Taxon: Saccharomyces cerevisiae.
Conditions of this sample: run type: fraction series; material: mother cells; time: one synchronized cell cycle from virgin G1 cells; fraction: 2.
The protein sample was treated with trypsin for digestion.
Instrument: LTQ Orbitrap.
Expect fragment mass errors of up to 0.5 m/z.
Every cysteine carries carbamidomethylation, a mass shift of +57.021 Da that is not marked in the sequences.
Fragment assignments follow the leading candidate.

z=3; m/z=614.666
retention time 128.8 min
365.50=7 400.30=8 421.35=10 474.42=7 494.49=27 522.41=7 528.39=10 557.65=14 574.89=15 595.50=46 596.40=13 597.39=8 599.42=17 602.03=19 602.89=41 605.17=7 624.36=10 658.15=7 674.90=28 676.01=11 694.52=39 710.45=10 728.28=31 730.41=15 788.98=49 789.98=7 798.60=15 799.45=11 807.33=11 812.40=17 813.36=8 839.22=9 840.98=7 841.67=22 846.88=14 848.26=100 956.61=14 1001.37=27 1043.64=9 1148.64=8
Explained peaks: y3 (365.50), b8^2+ (400.30), y7^2+ (421.35), y4 (494.49), y9^2+ (522.41), b5 (528.39), b11^2+ (574.89), y5 (595.50), y5 iso1 (596.40), b6 (599.42), b12^2+ (624.36), y12^2+ (658.15), b13^2+ (674.90), y6 (694.52), b7-H2O (710.45), b7 (728.28), b14-H2O^2+ (730.41), b15^2+ (788.98), y15-H2O^2+ (798.60), y15^2+ (807.33), y7 (841.67), y8 (956.61), y9 (1043.64), b11 (1148.64)
Hits:
#1 VESIVAEASDFVTEVLK(+6) - 0.99
Mods: a heavy SILAC label on K17
Chemical formula: C76[13C]6H134N18O29
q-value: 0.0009
Precursor neutral mass: 1840.976 Da